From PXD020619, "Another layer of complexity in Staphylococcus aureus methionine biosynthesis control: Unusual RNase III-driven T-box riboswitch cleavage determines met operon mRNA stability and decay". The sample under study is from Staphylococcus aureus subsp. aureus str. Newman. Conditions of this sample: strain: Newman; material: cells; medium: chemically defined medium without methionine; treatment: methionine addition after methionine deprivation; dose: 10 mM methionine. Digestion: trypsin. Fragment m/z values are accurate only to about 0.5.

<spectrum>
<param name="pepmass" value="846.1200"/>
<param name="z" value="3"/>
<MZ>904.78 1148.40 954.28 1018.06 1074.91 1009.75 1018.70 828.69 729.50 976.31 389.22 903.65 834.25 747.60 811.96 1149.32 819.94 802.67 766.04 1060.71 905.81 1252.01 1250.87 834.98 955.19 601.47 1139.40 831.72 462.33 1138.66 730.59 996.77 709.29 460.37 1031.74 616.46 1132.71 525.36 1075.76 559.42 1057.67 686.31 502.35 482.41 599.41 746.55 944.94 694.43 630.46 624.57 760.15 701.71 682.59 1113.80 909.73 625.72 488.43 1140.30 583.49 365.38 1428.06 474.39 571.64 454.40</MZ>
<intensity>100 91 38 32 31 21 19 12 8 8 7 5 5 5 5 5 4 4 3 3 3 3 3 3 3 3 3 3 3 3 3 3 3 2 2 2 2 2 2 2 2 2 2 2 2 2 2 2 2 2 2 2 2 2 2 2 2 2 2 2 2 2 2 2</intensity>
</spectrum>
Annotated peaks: y5 (525.36), y16++ (904.78), y17++ (954.28), y18++ (1018.06), y19++ (1074.91), y20++ (1148.40), b3 (389.22), b4 (502.35), b5 (630.46), b6 (729.50), b6 M+1 (730.59)
Candidates, best first:
  LQFIQVPSEQLEESHFVGIGLR(+10) [90%]
Modifications: a heavy SILAC label on R22
Formula: C109[13C]6H180N26[15N]4O34
Error: +0.8 ppm
Intensity explained: 62%
Backbone bonds with an ion: 6 of 21
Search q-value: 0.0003
From protein: Uncharacterized protein (NWMN_1324, A0A0H3KGE4)
Protein's organism: Staphylococcus aureus
Observed mass: 2535.338 Da
Stretches of unproven order: L1-Q2, P7-V17, G18-R22